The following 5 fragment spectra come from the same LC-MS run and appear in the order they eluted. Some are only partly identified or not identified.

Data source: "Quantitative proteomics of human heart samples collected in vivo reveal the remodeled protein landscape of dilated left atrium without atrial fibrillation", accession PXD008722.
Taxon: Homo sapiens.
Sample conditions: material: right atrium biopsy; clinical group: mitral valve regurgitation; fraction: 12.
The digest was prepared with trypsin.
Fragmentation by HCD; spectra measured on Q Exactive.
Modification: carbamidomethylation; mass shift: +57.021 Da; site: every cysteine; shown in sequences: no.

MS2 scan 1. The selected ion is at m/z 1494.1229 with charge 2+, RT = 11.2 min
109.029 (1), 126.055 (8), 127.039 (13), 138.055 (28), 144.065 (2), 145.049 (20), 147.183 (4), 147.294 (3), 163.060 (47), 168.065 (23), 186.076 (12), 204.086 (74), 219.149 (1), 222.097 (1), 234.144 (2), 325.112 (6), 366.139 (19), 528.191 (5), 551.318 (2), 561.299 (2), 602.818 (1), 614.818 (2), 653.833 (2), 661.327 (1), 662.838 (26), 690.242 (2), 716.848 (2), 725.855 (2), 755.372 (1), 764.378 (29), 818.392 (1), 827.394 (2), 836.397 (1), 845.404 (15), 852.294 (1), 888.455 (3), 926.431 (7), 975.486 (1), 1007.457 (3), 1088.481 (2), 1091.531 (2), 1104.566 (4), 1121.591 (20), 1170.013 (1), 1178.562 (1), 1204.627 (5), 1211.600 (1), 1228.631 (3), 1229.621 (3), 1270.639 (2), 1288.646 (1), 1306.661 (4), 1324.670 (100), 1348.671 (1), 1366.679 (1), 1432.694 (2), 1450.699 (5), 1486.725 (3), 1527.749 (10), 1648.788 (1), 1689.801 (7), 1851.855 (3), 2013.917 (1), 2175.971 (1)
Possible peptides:
  VFNGKDN[Glycan:HexNAc2Hex9]ISK at M+1 (prob. 0.90)
Molecular formula: C119H196N16O71; Cleavages seen: 3 of 9
Peak labels:
109.029 1 ?
126.055 8 ?
127.039 13 ?
138.055 28 HexNAc fragment
144.065 2 HexNAc fragment
145.049 20 ?
147.183 4 ?
147.294 3 ?
163.060 47 ?
168.065 23 HexNAc-2H2O
186.076 12 HexNAc-H2O
204.086 74 HexNAc
219.149 1 a2
222.097 1 ?
234.144 2 y2
325.112 6 ?
366.139 19 HexHexNAc
528.191 5 Hex2HexNAc
551.318 2 ?
561.299 2 Y0^2+
602.818 1 ?
614.818 2 ?
653.833 2 ?
661.327 1 b6
662.838 26 Y1^2+
690.242 2 ?
716.848 2 ?
725.855 2 ?
755.372 1 ?
764.378 29 Y2^2+
818.392 1 ?
827.394 2 ?
836.397 1 ?
845.404 15 Y3^2+
852.294 1 ?
888.455 3 b8
926.431 7 Y4^2+
975.486 1 b9
1007.457 3 Y5^2+
1088.481 2 ?
1091.531 2 ?
1104.566 4 ?
1121.591 20 Y0
1170.013 1 ?
1178.562 1 ?
1204.627 5 ?
1211.600 1 ?
1228.631 3 ?
1229.621 3 ?
1270.639 2 ?
1288.646 1 ?
1306.661 4 ?
1324.670 100 Y1
1348.671 1 ?
1366.679 1 ?
1432.694 2 ?
1450.699 5 ?
1486.725 3 ?
1527.749 10 Y2
1648.788 1 ?
1689.801 7 Y3
1851.855 3 Y4
2013.917 1 Y5
2175.971 1 ?

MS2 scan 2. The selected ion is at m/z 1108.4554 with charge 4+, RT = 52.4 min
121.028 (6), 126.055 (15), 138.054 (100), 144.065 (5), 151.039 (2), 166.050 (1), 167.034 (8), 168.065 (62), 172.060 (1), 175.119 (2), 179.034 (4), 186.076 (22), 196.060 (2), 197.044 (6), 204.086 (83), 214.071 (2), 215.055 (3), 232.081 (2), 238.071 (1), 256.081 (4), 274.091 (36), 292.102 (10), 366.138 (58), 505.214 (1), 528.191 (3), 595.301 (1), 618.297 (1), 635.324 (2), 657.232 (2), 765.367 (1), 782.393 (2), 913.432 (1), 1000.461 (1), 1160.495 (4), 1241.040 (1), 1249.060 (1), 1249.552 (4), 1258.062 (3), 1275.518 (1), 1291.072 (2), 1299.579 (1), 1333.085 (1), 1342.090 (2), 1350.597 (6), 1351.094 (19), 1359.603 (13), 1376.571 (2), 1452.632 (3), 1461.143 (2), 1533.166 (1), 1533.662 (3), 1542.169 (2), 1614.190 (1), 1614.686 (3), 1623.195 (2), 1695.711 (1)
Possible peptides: no peptide assigned

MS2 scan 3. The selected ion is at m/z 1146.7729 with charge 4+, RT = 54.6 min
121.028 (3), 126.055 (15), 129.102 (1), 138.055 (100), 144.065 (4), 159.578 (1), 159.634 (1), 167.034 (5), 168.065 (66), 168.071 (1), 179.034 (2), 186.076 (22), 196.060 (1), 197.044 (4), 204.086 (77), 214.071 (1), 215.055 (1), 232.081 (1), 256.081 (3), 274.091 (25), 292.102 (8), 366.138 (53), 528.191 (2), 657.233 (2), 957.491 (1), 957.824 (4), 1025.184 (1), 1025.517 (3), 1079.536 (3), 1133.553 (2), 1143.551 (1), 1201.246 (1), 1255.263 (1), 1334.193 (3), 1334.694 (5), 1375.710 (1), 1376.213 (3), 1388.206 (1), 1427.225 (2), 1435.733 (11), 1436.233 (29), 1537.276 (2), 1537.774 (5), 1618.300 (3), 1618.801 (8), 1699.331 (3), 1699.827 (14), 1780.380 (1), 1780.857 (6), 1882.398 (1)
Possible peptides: unassigned

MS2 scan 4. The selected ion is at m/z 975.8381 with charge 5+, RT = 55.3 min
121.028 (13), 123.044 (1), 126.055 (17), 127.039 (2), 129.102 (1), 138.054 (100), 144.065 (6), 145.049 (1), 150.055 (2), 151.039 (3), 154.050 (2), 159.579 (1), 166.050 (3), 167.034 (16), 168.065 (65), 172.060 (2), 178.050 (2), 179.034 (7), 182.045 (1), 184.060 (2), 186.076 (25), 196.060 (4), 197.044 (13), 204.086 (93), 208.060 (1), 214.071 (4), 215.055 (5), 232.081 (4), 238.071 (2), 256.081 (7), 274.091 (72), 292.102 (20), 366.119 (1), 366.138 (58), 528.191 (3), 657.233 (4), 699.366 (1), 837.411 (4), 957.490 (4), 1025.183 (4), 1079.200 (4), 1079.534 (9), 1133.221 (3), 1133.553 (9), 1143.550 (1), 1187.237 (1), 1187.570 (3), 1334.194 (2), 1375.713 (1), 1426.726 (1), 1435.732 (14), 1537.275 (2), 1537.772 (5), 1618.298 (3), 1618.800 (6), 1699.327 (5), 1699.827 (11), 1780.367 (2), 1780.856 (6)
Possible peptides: unknown

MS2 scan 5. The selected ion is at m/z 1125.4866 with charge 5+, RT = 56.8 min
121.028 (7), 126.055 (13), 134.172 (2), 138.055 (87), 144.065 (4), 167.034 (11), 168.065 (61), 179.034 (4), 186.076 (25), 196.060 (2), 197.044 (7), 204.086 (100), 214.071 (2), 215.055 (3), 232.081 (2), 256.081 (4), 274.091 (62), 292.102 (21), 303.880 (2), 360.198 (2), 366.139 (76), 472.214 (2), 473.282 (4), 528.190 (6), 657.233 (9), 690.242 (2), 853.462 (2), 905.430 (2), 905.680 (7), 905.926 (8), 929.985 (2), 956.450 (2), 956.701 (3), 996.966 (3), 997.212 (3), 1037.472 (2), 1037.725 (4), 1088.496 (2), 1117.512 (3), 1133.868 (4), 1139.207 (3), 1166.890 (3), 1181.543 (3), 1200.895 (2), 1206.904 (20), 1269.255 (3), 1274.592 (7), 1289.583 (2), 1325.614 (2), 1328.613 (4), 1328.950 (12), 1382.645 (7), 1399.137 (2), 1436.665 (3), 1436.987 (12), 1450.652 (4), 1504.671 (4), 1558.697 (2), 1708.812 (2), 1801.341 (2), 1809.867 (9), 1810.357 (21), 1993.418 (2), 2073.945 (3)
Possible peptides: none found